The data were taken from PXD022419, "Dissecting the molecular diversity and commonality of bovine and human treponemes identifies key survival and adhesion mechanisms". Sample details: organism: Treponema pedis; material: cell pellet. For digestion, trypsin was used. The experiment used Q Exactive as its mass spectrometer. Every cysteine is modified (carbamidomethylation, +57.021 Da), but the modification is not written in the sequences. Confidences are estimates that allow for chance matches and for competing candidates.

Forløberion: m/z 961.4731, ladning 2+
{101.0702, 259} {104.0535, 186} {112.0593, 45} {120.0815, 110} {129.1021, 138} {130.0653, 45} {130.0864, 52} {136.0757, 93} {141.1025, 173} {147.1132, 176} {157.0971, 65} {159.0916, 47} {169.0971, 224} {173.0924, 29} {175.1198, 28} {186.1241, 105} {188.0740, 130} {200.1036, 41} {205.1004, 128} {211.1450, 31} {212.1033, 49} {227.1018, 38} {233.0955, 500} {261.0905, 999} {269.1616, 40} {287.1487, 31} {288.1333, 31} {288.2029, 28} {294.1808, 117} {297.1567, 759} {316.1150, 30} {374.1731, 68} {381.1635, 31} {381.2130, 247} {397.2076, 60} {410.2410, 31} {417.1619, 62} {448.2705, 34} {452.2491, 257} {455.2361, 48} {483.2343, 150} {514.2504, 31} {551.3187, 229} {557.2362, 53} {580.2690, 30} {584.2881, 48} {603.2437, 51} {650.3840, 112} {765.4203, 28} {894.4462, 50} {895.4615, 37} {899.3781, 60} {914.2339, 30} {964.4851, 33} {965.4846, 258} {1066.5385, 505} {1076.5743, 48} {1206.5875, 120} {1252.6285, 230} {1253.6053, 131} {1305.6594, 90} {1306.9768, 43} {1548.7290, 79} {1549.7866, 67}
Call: MEIPAQWTAEDVVASFK (confidence 0.99)
Modifications: none | Elemental formula: C87H132N20O27S | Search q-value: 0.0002 | Protein: Protein translocase subunit SecD (secD, S5ZWP1) | Location: 93-109
Peak labels:
- 261.09: b2
- 297.16: internal PAQ
- 1066.54: y10
- 233.10: a2
- 101.07: imm(Q)
- 965.48: y9
- 452.25: y4
- 381.21: y3
- 1252.63: y11
- 551.32: y5
- 169.10: internal PA
- 104.05: imm(M)
- 147.11: y1
- 141.10: internal PA-CO
- 483.23: internal PAQW
- 129.10: y1-H2O
- 294.18: y2
- 650.38: y6
- 120.08: imm(F)
- 374.17: b3
- 417.16: internal TAED
- 130.09: y1-NH3
- 894.45: y8
- 159.09: imm(W)
- 200.10: internal AQ
- 410.24: internal IPAQ
- 211.15: internal IP
- 288.13: internal WT
- 316.12: internal AED
- 173.09: internal TA
- 765.42: y7